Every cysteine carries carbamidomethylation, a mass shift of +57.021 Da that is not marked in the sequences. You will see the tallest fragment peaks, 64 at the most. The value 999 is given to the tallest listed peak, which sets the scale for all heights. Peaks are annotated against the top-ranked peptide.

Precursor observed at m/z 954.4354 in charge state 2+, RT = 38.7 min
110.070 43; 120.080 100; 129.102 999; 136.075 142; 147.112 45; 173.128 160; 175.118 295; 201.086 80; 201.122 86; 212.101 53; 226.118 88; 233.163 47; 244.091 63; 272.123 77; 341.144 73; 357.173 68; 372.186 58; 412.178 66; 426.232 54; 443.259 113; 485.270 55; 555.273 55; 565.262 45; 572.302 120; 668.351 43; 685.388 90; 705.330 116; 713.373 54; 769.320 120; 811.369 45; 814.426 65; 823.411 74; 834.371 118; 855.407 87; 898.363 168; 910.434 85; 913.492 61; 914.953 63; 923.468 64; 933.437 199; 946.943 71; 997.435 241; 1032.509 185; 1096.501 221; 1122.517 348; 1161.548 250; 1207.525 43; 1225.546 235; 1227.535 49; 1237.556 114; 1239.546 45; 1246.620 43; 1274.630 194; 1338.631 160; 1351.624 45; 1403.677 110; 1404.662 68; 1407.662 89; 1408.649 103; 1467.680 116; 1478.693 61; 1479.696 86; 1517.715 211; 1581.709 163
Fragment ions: 175.118 y1 +R, 811.369 y6, 910.434 y7 +V, 1122.517 y9 +PD, 1237.556 y10 +D, 1407.662 y12 +GL, 1478.693 y13 +A, 201.086 b2 +EA, 272.123 b3 +A, 341.144 b4-H2O, 412.178 b5-H2O, 120.080 immonium F, 1479.696 y13 M+1
Top candidate: EAASAAGLDPDVFTVCER 90%
Mass error: -8.8 ppm
Explained intensity: 20%
Bond coverage: 9 of 17
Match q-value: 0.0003
Residues the ladder does not order: E1-A2, S4-A5, G7-L8, P10-D11, F13-E17

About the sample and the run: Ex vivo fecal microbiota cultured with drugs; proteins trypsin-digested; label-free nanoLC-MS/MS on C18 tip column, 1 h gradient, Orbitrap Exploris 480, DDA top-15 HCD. Conditions of this sample: organism: human gut metagenome; material: feces (ex vivo cultured gut microbiota). Digestion enzyme: trypsin. Fragmentation by HCD; spectra measured on Orbitrap Exploris 480.